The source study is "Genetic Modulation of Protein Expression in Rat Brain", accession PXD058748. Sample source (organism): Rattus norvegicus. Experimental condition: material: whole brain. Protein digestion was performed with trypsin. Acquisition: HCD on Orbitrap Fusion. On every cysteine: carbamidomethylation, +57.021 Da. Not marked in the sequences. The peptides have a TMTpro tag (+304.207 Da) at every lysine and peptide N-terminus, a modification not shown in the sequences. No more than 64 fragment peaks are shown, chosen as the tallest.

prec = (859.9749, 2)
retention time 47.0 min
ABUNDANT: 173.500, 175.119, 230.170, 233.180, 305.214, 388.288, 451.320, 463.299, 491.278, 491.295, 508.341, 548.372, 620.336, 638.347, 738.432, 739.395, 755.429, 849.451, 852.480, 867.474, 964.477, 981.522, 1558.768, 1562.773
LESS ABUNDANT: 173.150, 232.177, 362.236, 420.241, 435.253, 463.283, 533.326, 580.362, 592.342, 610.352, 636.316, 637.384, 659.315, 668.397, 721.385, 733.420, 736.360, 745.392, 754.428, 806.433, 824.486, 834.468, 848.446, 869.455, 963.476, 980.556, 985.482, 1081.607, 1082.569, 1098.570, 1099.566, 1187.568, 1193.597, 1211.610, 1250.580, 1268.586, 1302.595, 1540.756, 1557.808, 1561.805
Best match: GEFTIETEGK (firm)
Mods: only the fixed ones
Chemical formula: C64[13C]14H125N13[15N]4O25
Calculated monoisotopic mass: 1717.9384 Da
Bonds covered: 9 of 9
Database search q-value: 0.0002
Neutral mass: 1717.935 Da
Assignments: 305.214 [tag ion], 362.236 [b1], 451.320 [y1], 463.283 [a2], 491.278 [b2], 508.341 [y2], 610.352 [a3], 620.336 [b3-H2O], 637.384 [y3], 638.347 [b3], 721.385 [b4-H2O], 738.432 [y4], 739.395 [b4], 824.486 [a5], 834.468 [b5-H2O], 852.480 [b5], 867.474 [y5], 980.556 [y6], 981.522 [b6], 1081.607 [y7], 1082.569 [b7], 1193.597 [b8-H2O], 1211.610 [b8]